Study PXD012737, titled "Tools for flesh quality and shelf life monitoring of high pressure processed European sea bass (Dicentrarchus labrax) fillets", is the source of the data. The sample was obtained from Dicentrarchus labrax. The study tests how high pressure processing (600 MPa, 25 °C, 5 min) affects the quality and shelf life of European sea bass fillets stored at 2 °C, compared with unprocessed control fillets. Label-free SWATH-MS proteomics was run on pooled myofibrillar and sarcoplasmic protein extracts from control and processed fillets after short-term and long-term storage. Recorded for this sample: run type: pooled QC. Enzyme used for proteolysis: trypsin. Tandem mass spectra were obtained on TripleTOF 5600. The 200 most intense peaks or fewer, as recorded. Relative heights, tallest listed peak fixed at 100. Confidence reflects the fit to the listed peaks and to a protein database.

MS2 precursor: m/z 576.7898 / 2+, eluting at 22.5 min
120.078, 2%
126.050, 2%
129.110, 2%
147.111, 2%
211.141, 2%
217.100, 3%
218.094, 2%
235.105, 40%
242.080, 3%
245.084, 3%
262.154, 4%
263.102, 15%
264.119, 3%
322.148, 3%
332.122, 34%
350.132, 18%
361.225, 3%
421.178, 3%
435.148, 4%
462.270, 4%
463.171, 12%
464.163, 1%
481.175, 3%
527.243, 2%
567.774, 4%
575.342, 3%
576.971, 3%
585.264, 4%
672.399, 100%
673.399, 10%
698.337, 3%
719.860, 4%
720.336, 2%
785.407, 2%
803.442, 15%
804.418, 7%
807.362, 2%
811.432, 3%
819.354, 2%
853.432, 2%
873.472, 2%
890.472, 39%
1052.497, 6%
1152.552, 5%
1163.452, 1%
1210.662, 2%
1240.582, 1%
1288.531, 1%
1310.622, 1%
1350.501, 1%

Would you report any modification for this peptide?
Modifications to report: none.

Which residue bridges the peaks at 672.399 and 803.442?
Gap of 131.043 observed, consistent with residue mass 131.040 for methionine (M).

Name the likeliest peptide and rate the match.
* DFSMPLTVSR (0.99)

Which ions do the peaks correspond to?
120.078,F immonium
235.105,a2
262.154,y2
263.102,b2
332.122,b3-H2O
350.132,b3
361.225,y3
462.270,y4
463.171,b4-H2O
481.175,b4
567.774,p-H2O++
672.399,y6
673.399,y6 isotope
803.442,y7
890.472,y8

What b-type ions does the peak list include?
b2, b3 and b4.

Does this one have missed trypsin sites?
No site was missed.

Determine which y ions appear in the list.
y2, y3, y4, y6, y7 and y8.

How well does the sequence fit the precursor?
m/z (calc) = 576.7895; error = +0.5 ppm.